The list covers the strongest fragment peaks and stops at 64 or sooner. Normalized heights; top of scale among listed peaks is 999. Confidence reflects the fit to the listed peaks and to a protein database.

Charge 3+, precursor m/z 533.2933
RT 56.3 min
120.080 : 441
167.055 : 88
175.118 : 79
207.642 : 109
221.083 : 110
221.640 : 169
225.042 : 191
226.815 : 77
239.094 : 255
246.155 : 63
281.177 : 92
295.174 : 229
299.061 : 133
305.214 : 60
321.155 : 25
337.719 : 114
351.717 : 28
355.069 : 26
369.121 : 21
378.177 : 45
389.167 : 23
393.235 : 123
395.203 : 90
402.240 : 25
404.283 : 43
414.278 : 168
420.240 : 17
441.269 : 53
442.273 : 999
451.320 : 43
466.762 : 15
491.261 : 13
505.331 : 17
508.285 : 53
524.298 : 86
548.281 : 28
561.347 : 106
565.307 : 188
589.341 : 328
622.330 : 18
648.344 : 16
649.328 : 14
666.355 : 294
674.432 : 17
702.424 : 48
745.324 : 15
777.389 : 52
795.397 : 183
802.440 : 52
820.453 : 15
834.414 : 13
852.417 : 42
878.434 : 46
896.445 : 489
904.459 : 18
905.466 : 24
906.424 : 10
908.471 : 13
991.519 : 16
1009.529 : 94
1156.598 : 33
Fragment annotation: {"175.118": "y1", "395.203": "y3", "508.285": "y4", "565.307": "y5", "666.355": "y6", "795.397": "y7", "896.445": "y8", "1009.529": "y9", "1156.598": "y10", "442.273": "b1", "221.640": "b1++", "589.341": "b2", "295.174": "b2++", "702.424": "b3", "351.717": "b3++", "402.240": "b4++", "466.762": "b5++", "321.155": "y2-NH3", "378.177": "y3-NH3", "491.261": "y4-NH3", "548.281": "y5-NH3", "648.344": "y6-H2O", "649.328": "y6-NH3", "777.389": "y7-H2O", "878.434": "y8-H2O", "991.519": "y9-H2O", "393.235": "b4-H2O++", "414.278": "a1", "561.347": "a2", "674.432": "a3", "389.167": "int(TETG)", "120.080": "Imm-F", "305.214": "cleaved tag"}
Match: [+304.2071]-HFITETGIGYR (0.99)
Modifications: a TMTpro tag on the N-terminus
Precursor error: -0.3 ppm
Intensity explained: 72%
Bonds covered: 9 of 10
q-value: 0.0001
Residues whose order the peaks leave open: G9-Y10

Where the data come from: Proteolytic enzyme: trypsin. These spectra were measured on Orbitrap Fusion Lumos.